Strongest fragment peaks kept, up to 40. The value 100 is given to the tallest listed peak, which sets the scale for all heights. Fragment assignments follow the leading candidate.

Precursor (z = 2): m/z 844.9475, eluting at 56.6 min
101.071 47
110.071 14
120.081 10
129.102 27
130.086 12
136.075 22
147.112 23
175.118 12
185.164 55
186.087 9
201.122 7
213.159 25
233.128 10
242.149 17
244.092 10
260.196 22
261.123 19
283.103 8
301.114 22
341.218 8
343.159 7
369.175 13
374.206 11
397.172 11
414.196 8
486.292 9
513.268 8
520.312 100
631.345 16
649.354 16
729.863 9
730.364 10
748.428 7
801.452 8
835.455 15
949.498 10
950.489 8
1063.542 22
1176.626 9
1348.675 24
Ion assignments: 520.312 -> y4 | 185.164 -> a2 | 101.071 -> imm(Q) | 129.102 -> y1-H2O | 213.159 -> b2 | 1348.675 -> y12 | 147.112 -> y1 | 136.075 -> imm(Y) | 301.114 -> int. QGD | 260.196 -> y2 | 1063.542 -> y9 | 261.123 -> int. PY | 242.149 -> int. LQ | 649.354 -> y5 | 631.345 -> y5-H2O | 835.455 -> y7 | 130.086 -> y1-NH3 | 374.206 -> int. PYL | 233.128 -> int. PY-CO | 949.498 -> y8 | 730.364 -> y13-H2O²⁺ isotope | 1176.626 -> y10 | 729.863 -> y13-H2O²⁺ | 186.087 -> int. QG | 513.268 -> b5 | 414.196 -> int. LQGD | 341.218 -> b3 | 748.428 -> y6 | 343.159 -> int. DIN
Leading candidate: VLQGDINNSVEPYLK 99%
Calculated monoisotopic mass: 1687.8781 Da
Mass error: +1.4 ppm
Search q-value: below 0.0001
Organism: Drosophila melanogaster
Precursor neutral mass: 1687.880 Da

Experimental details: The sample material stems from Drosophila melanogaster. The digestion used trypsin. Instrument: Q Exactive, HCD.